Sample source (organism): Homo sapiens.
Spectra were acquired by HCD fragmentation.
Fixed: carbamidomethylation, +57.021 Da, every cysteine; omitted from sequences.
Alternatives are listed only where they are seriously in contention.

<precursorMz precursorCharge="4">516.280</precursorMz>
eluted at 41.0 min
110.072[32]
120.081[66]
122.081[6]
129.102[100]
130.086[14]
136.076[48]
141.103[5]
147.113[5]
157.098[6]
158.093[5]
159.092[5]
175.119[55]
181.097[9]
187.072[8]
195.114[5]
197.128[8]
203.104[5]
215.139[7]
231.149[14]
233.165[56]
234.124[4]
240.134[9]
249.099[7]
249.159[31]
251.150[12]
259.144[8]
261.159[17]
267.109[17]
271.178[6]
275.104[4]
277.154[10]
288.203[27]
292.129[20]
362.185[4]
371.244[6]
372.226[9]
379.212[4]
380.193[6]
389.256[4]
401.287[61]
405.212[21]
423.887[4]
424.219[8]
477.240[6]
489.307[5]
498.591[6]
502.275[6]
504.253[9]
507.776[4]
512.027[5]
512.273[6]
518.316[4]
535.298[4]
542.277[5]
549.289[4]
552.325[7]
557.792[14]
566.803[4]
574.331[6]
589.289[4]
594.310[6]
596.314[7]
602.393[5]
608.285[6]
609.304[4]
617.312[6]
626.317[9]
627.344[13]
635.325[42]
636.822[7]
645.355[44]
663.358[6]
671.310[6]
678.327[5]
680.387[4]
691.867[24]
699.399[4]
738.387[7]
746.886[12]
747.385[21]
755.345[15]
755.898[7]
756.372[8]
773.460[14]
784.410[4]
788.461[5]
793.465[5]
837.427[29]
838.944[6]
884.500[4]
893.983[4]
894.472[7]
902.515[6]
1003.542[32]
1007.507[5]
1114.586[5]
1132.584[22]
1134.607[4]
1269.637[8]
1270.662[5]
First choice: KFLYQLHETEKEDLIR, confident, 99%
Monoisotopic mass: 2061.0895 Da | Intensity explained: 69% | Cleavages seen: 12 of 15 | Organism: Homo sapiens | Observed mass: 2061.091 Da | Order taken from the database: K1-F2, T9-E10, E12-D13
Peak assignments: 110.072: H immonium, 120.081: F immonium, 136.076: Y immonium, 158.093: y1-NH3, 175.119: y1, 233.165: int(FL-CO), 249.099: int(HE-H2O), 249.159: int(LY-CO), 251.150: int(LH), 259.144: b2-NH3, 261.159: int(FL), 267.109: int(HE), 271.178: y2-NH3, 277.154: int(LY), 288.203: y2, 292.129: int(YQ), 362.185: int(LHE-H2O), 371.244: b3-H2O, 372.226: b3-NH3, 380.193: int(LHE), 389.256: b3, 401.287: y3, 405.212: int(LYQ), 423.887: y10³⁺, 502.275: y8²⁺, 512.027: prec-NH3⁴⁺, 535.298: b4-NH3, 552.325: b4, 557.792: y9-H2O²⁺, 566.803: y9²⁺, 596.314: y14³⁺, 626.317: y10-H2O²⁺, 627.344: y5-H2O, 635.325: y10²⁺, 636.822: b10-NH3²⁺, 645.355: y5, 663.358: b5-NH3, 680.387: b5, 691.867: y11²⁺, 746.886: y12-H2O²⁺, 747.385: y12-NH3²⁺, 755.898: y12²⁺, 773.460: y6, 793.465: b6, 837.427: y13²⁺, 893.983: y14²⁺, 1003.542: y8, 1114.586: y9-H2O, 1132.584: y9, 1269.637: y10